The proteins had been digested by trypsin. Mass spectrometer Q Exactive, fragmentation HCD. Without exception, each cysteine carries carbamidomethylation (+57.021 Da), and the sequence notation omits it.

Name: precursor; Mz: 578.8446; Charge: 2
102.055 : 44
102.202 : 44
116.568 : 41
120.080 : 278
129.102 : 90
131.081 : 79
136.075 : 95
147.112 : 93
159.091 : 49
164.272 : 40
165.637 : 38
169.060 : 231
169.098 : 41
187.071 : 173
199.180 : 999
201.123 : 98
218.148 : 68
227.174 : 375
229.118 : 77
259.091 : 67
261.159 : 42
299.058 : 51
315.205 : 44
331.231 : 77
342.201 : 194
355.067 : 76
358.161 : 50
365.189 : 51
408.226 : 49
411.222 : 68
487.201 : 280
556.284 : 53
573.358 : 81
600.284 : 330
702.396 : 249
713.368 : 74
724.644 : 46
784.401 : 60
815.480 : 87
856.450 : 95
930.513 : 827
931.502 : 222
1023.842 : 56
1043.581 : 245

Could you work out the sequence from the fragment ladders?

At charge 2+, a precursor m/z of 578.8446 gives a neutral mass of 1155.675 Da.

Stepping through the y ions from the C-terminus, beginning from water plus a proton (19.018):
y1 147.112: +128.094 = K
y2 218.148: +71.036 = A
y3 331.231: +113.083 = L/I
y5 573.358: +242.127 = maybe E + L/I, or K + N; order not shown
y6 702.396: +129.038 = E
y7 815.480: +113.084 = L/I
y8 930.513: +115.033 = D
y9 1043.581: +113.068 = L/I
Last y ion to MH+: 113.10 = L/I

b ladder as read from the N-terminus, with a proton (1.007) as the base:
b2 227.174: +226.167 = a mass that would fit L/I + L/I
b3 342.201: +115.027 = D
b(n) 713.368: +371.167 = unidentified residues

Joining the ladders at b 713.368 and y 573.358: 129.04 = E
Joining the ladders at b 713.368 and y 331.231: 113.09 = L/I

The spectrum is assigned to ILDIEELIAK, calculated mass 1155.675 Da. The mass differences alone cannot distinguish L from I.

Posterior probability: 99%
What each peak is: 199.180 a2 | 930.513 y8 | 227.174 b2 | 487.201 int DIEE | 702.396 y6 | 1043.581 y9 | 342.201 b3 | 201.123 y2-NH3 | 147.112 y1 | 129.102 y1-H2O | 815.480 y7 | 573.358 y5 | 331.231 y3 | 229.118 int LD | 713.368 b6 | 218.148 y2 | 259.091 int EE | 358.161 int DIE | 102.055 E immonium